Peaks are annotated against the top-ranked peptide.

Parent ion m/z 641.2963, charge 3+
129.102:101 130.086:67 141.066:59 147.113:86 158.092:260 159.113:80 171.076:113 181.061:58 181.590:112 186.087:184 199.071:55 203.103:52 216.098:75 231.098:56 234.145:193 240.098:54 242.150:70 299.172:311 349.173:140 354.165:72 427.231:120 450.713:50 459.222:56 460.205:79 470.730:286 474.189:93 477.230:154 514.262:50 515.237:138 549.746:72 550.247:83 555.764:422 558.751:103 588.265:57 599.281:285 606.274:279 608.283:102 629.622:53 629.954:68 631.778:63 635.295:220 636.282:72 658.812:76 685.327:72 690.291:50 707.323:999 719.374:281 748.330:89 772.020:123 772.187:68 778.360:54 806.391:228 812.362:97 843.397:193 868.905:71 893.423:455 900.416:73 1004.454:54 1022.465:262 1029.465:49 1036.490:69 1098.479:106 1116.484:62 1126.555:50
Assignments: 147.113 y1; 234.145 y2; 349.173 y3; 477.230 y4; 606.274 y5; 707.323 y6; 354.165 y6^2; 806.391 y7; 893.423 y8; 1022.465 y9; 748.330 y14^2; 812.362 y15^2; 868.905 y16^2; 186.087 b2; 299.172 b3; 427.231 b4; 514.262 b5; 685.327 b7; 900.416 b9; 1029.465 b10; 1116.484 b11; 129.102 y1-H2O; 130.086 y1-NH3; 459.222 y4-H2O; 460.205 y4-NH3; 588.265 y5-H2O; 690.291 y6-NH3; 1004.454 y9-H2O; 1098.479 b11-H2O; 158.092 a2; 635.295 parent-H2O^3; 203.103 int(TE-CO); 216.098 int(QS); 231.098 int(TE); 242.150 int(LQ)
Best match: NALQSGNSQESVTEQDSK
Certainty: 99%
Calculated mass: 1920.8661 Da
Mass error: +0.5 ppm
Explained intensity: 62%
Termini: one end was not made by the enzyme
Residues the ladder does not order: N1-A2, G6-N7, S8-Q9

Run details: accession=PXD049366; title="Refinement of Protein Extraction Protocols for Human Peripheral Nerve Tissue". Sample species: Homo sapiens. Recorded for this sample: material: sural nerve tissue, fresh frozen; extract: RIPA buffer then 8 M urea, Bullet Blender; dose: 4700 µg tissue. Proteins were cut into peptides with trypsin. Instrument used: Orbitrap Eclipse. Fragmentation used: HCD.